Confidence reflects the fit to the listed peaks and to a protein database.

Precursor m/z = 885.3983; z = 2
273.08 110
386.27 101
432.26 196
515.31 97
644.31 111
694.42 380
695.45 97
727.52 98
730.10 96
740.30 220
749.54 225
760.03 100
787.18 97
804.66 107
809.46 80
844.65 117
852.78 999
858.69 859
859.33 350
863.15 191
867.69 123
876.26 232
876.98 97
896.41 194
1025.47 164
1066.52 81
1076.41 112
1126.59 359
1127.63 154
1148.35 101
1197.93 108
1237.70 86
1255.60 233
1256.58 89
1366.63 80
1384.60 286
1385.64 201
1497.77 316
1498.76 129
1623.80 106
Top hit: (cam)-SQIEETESDFDREK
Est. probability: 70%
Observed mass: 1768.782 Da
Identified fragments: 273.08 b2+, 386.27 b3+, 432.26 y3+, 515.31 b4+, 644.31 b5+, 694.42 y5+, 695.45 y5+ isotope, 740.30 y12-H2O++, 749.54 y12++, 809.46 y6+, 876.26 p-H2O++, 896.41 y7+, 1025.47 y8+, 1076.41 b9+, 1126.59 y9+, 1127.63 y9+ isotope, 1255.60 y10+, 1256.58 y10+ isotope, 1366.63 y11-H2O+, 1384.60 y11+, 1385.64 y11+ isotope, 1497.77 y12+, 1498.76 y12+ isotope, 1623.80 b13+

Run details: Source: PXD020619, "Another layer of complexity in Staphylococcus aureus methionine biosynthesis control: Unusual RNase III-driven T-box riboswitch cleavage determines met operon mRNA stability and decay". Taxon: Staphylococcus aureus subsp. aureus str. Newman. Conditions of this sample: strain: Newman; material: cells; medium: chemically defined medium without methionine; treatment: methionine addition after methionine deprivation; dose: 10 mM methionine; time: 240 min after methionine addition; method: Orbitrap Elite, label-free. Digestion: trypsin. Precursors were fragmented using CID. Fragment m/z values are accurate only to about 0.5.